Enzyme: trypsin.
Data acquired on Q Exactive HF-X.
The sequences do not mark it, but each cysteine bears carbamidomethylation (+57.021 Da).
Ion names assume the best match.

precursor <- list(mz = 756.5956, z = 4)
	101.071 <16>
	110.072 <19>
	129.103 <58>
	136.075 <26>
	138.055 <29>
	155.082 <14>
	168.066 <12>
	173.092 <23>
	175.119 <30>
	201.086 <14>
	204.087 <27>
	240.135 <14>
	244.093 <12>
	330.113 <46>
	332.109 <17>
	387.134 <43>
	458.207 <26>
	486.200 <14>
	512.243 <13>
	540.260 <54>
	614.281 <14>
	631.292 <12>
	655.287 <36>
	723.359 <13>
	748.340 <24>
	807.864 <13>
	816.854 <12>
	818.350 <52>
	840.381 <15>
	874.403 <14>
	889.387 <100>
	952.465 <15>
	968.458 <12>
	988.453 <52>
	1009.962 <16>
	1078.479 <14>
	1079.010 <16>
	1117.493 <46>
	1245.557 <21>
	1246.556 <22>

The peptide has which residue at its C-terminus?
That is arginine (R).

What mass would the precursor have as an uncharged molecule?
3022.353 Da, which is the difference m/z − 1.00728 multiplied by 4.

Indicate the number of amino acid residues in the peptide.
Its length is 27 residues.

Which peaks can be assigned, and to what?
y7 (889.387), y4 (540.260), y8 (988.453), y6 (818.350), b3-H2O (330.113), y9 (1117.493), b4-H2O (387.134), y5 (655.287), y1 (175.119), Y immonium (136.075), a2 (173.092), y10 M+1 (1246.556), y10 (1245.557), H immonium (110.072), y18 2+ (1009.962), Q immonium (101.071), b5-H2O (486.200), y15 2+ (874.403), y10-H2O 2+ (614.281), y19 2+ (1078.479), b2 (201.086), b16-H2O 2+ (816.854)

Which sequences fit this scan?
EAM[Oxidation]GVVQHHDGVSGTEKQEVAYDYAMR
Confidence: confident

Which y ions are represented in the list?
y1, y4, y5, y6, y7, y8, y9, y10, y15, y18 and y19.

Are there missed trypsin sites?
The enzyme failed to cut after K17, giving a count of 1.

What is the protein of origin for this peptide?
alpha-mannosidase (DPMN_035724, A0A9D4M9P2, Dreissena polymorpha), residues 730 to 756.

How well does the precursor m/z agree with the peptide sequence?
By calculation the m/z is 756.5960, which means an error of -0.5 ppm.